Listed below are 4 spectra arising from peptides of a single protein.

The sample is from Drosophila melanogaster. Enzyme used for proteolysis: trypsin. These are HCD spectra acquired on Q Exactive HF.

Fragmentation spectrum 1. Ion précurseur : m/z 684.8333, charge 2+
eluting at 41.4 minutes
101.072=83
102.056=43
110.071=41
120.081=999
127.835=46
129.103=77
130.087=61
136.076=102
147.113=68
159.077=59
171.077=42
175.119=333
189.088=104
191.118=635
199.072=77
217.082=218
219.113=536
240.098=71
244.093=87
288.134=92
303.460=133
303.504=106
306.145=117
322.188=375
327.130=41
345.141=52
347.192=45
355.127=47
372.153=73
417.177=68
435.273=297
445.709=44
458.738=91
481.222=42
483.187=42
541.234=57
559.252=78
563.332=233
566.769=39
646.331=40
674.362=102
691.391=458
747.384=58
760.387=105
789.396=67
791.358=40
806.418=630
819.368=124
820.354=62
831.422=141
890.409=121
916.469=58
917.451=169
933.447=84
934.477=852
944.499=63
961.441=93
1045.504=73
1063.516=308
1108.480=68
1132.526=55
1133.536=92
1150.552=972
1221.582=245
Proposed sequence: FASEQDQQLFR (0.99)
Identified fragments: {"immonium Q": 101.07, "immonium E": 102.06, "immonium F": 120.08, "internal AS": 159.08, "y1": 175.12, "internal SE-CO": 189.09, "a2": 191.12, "internal SE-H2O": 199.07, "internal SE": 217.08, "b2": 219.11, "internal QD": 244.09, "b3-H2O": 288.13, "b3": 306.15, "y2": 322.19, "internal SEQ-H2O": 327.13, "internal SEQ": 345.14, "internal QDQ": 372.15, "b4-H2O": 417.18, "y3": 435.27, "y7-H2O++": 458.74, "y4": 563.33, "y9-H2O++": 566.77, "y5-NH3": 674.36, "y5": 691.39, "y6-NH3": 789.40, "y6": 806.42, "y7-H2O": 916.47, "y7-NH3": 917.45, "y7": 934.48, "y8-H2O": 1045.50, "y8": 1063.52, "y9": 1150.55, "y10": 1221.58}

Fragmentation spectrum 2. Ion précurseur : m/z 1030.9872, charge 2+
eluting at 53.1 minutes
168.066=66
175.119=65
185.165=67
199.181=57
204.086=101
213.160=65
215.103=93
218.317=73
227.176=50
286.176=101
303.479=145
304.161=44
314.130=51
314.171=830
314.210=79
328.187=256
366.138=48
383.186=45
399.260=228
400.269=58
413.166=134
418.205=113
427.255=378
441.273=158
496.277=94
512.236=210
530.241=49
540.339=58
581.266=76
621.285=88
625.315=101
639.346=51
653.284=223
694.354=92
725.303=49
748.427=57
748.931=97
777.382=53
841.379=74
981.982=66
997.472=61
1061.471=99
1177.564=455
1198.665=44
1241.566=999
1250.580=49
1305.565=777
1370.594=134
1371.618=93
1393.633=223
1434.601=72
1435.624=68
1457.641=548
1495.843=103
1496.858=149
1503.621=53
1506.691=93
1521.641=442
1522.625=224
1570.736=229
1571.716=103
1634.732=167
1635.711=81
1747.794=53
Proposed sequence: VDVIISEPM(ox)GYM(ox)LYNER (0.99)
Identified fragments: {"y1": 175.12, "b2": 215.10, "a3": 286.18, "y2": 304.16, "b3": 314.17, "internal IIS": 314.21, "internal DVI": 328.19, "a4": 399.26, "y3": 418.21, "b4": 427.26, "internal DVII": 441.27, "b5": 540.34, "y4": 581.27, "y10-CH4SO++": 621.29, "y10++": 653.28, "y5": 694.35, "internal PM(ox)GYM(ox)L": 725.30, "y6": 841.38, "y8-CH4SO": 997.47, "y8": 1061.47, "y10-CH4SO": 1241.57, "y10": 1305.57, "y11": 1434.60, "y12-CH4SO": 1457.64, "y12-H2O": 1503.62, "y12": 1521.64, "y13": 1634.73, "y14": 1747.79}

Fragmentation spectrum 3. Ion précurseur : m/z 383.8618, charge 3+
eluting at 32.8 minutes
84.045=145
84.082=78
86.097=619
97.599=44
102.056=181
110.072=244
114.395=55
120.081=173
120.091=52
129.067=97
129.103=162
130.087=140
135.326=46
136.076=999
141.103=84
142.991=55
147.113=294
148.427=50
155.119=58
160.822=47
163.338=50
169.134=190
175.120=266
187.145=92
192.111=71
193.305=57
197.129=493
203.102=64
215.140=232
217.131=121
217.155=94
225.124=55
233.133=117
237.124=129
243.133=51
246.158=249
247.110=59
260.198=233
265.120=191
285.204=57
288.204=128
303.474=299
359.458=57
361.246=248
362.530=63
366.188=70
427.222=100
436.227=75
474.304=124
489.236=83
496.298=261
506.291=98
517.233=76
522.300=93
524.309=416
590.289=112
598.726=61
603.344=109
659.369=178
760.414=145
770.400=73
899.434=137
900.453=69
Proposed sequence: M(ox)LETYLHAR (0.99)
Identified fragments: {"immonium E-H2O": 84.05, "immonium L/I": 86.10, "immonium E": 102.06, "immonium H": 110.07, "immonium Y": 136.08, "y1": 175.12, "y3++": 192.11, "b2-CH4SO": 197.13, "a2": 233.13, "y2": 246.16, "precursor-CH4SO+++": 362.53, "y3-NH3": 366.19, "b4-CH4SO": 427.22, "y7-H2O++": 436.23, "y4": 496.30, "b5-CH4SO": 590.29, "y5": 659.37, "y6": 760.41}

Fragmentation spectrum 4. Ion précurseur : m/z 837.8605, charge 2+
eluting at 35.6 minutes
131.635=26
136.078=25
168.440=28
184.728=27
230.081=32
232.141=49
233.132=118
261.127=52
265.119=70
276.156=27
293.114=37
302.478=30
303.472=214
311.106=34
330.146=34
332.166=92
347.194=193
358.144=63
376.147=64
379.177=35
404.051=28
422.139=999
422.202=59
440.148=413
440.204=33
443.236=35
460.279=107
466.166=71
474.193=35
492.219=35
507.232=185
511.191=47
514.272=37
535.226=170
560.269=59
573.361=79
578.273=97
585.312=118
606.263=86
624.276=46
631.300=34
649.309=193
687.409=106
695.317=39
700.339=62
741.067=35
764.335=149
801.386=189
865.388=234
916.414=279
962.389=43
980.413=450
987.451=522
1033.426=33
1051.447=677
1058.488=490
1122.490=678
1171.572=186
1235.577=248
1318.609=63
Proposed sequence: EYM(ox)IAADTDAAQM(ox)GR (0.99)
Identified fragments: {"immonium Y": 136.08, "y2": 232.14, "internal M(ox)I-CO": 233.13, "internal M(ox)I": 261.13, "a2": 265.12, "b2": 293.11, "internal YM(ox)": 311.11, "internal M(ox)IA": 332.17, "y3": 379.18, "b3-H2O": 422.14, "b3": 440.15, "y4-CH4SO": 443.24, "y4": 507.23, "y5-CH4SO": 514.27, "b4-H2O": 535.23, "y5": 578.27, "y6-CH4SO": 585.31, "b5-H2O": 606.26, "b5": 624.28, "y6": 649.31, "b6": 695.32, "y7-CH4SO": 700.34, "y7": 764.34, "y8-CH4SO": 801.39, "y8": 865.39, "y9-CH4SO": 916.41, "y9-H2O": 962.39, "y9": 980.41, "y10-CH4SO": 987.45, "y10-H2O": 1033.43, "y10": 1051.45, "y11-CH4SO": 1058.49, "y11": 1122.49, "y12-CH4SO": 1171.57, "y12": 1235.58, "y13-CH4SO": 1318.61}

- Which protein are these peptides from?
  Probable histone-arginine methyltransferase CARMER (Art4, Q9VH48).

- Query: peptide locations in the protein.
  EYMIAADTDAAQMGR (77-91), FASEQDQQLFR (107-117), VDVIISEPMGYMLYNER (246-262), MLETYLHAR (263-271).

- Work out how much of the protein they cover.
  10% (52 of 530 residues).